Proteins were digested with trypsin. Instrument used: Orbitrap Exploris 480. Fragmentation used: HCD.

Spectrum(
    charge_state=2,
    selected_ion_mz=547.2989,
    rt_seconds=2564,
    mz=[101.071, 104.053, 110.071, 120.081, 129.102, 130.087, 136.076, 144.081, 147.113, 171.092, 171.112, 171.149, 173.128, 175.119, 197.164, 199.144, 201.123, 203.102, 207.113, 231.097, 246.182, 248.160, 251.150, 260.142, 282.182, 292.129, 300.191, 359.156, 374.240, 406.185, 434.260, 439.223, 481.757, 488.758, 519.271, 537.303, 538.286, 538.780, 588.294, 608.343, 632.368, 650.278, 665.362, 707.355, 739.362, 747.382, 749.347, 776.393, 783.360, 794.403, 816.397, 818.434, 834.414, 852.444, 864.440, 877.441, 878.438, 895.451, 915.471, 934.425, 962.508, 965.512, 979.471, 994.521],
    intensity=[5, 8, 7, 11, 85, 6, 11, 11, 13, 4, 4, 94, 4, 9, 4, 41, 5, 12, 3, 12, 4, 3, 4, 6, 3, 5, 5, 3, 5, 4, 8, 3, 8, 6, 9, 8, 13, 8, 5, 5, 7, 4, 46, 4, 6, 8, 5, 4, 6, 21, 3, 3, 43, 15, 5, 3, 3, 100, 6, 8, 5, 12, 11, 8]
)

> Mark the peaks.
101.07 is Q immonium, 129.10 is y1-H2O, 130.09 is y1-NH3, 136.08 is Y immonium, 147.11 is y1, 171.15 is a2, 173.13 is int(VT-CO), 199.14 is b2, 201.12 is int(VT), 203.10 is int(TE-CO), 231.10 is int(TE), 246.18 is y2, 282.18 is b3-H2O, 292.13 is int(YQ), 300.19 is b3, 359.16 is int(TEGA), 374.24 is y3, 439.22 is y8-H2O²⁺, 488.76 is y9-H2O²⁺, 537.30 is y4, 538.78 is precursor-NH3²⁺, 608.34 is y5, 665.36 is y6, 776.39 is y7-H2O, 794.40 is y7, 877.44 is y8-H2O, 878.44 is y8-H2O iso1, 895.45 is y8, 994.52 is y9

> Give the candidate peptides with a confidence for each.
VVTEGAYQVK [0.99]
Probable second peptide in the scan: MKSDLLAC[Carbamidomethyl]R [z=2] - 175.12 is y1, 260.14 is b2, 406.19 is y3, 519.27 is y4, 747.38 is y6, 834.41 is y7, 962.51 is y8